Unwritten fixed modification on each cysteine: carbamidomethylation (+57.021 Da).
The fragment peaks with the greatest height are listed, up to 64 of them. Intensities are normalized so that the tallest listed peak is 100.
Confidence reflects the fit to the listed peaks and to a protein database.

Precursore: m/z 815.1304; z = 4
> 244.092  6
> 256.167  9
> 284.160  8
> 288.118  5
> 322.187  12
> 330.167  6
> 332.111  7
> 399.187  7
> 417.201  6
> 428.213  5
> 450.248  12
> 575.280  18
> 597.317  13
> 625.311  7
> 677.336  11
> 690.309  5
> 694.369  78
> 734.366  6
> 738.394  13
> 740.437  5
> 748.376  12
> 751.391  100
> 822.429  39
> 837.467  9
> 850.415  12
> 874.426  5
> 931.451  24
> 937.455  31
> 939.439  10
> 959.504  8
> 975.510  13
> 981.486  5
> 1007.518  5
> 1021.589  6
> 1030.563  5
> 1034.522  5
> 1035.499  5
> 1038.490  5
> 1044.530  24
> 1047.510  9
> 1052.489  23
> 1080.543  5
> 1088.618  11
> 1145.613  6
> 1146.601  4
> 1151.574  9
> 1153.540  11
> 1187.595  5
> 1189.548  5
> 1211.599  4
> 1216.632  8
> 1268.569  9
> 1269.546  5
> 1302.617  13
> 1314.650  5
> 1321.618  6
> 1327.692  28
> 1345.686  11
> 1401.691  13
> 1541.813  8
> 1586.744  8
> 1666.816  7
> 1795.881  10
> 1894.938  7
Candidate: TDISYANEPGAHYVLVSTADTDDAGPFQFR (strong, 90%)
PTMs: none | Precursor error: -0.7 ppm | Bonds covered: 12 of 29 | Protein match: CysO-cysteine peptidase (mec, A0ABY3Z6X5)
Annotated peaks:
  751.391 y6
  694.369 y5
  822.429 y7
  937.455 y8
  1052.489 y9
  597.317 y4
  450.248 y3
  322.187 y2
  1153.540 y10
  677.336 y5-NH3
  1268.569 y11
  332.111 internal DTD
  625.311 internal PGAHYV
  399.187 b4-H2O
  417.201 b4
  244.092 internal NE
  330.167 b3
  734.366 y6-NH3
  288.118 internal TAD

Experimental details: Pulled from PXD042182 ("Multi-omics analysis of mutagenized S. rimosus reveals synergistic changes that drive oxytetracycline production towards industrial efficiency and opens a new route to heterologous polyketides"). Organism of origin: Streptomyces rimosus subsp. rimosus. Experimental condition: material: cells. Digested with trypsin. Mass spectrometer: Q Exactive HF. Fragment peaks have been charge-reduced to 1+ wherever their charge could be determined.